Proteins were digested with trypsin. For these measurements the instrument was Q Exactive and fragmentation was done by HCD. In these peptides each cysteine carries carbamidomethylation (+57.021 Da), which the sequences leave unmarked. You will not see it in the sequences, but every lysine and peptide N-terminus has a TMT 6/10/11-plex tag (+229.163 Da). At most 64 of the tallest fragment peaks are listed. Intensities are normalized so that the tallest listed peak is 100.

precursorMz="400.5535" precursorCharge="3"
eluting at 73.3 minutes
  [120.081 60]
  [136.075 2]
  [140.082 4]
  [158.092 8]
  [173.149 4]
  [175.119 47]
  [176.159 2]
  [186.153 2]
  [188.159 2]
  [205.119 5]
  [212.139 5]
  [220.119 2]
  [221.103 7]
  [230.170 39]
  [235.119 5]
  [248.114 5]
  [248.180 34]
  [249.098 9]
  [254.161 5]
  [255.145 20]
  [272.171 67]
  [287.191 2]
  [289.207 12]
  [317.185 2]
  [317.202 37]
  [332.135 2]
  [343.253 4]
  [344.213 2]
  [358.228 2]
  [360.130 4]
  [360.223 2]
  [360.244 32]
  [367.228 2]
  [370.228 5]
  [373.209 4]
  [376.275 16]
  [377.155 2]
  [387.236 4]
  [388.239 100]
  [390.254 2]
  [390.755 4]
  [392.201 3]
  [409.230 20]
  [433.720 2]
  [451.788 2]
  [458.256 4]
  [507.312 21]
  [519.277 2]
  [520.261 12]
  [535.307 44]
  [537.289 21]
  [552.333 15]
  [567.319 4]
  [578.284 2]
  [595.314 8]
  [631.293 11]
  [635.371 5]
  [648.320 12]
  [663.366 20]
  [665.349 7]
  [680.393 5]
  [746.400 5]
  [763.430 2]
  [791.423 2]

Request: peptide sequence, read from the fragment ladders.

The 3+ precursor at m/z 400.5535 corresponds to a neutral mass of 1198.639 Da.

y series, reading in from the C-terminus, initial value water plus a proton (19.018):
y1 175.119: +156.101 = R
y2 272.171: +97.052 = P
y3 409.230: +137.059 = H
y4 537.289: +128.059 = Q
y5 665.349: +128.060 = Q
The last y ion falls 534.30 short of MH+, which corresponds to a gap, left open

b ions, from the N-terminus, starting at a proton (1.007):
b1 317.202: +316.195 = S with the terminal +229.16
b2 388.239: +71.037 = A
b3 535.307: +147.068 = F
b4 663.366: +128.059 = Q
b5 791.423: +128.057 = Q
Beyond the last b ion, up to the whole peptide (MH+, less water): 390.21 = a gap, left open

The spectrum is assigned to SAFQQHPR, calculated mass 1198.641 Da.

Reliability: secure, 99%
Fragment assignments: 120.081 = Imm-F | 158.092 = y1-NH3 | 175.119 = y1 | 205.119 = y3 2+ | 230.170 = whole tag | 235.119 = internal-HP | 254.161 = y2-H2O | 255.145 = y2-NH3 | 272.171 = y2 | 289.207 = a1 | 317.202 = b1 | 360.244 = a2 | 370.228 = b2-H2O | 388.239 = b2 | 392.201 = y3-NH3 | 409.230 = y3 | 433.720 = y7-NH3 2+ | 507.312 = a3 | 519.277 = y4-H2O | 520.261 = y4-NH3 | 535.307 = b3 | 537.289 = y4 | 635.371 = a4 | 648.320 = y5-NH3 | 663.366 = b4 | 665.349 = y5 | 763.430 = a5 | 791.423 = b5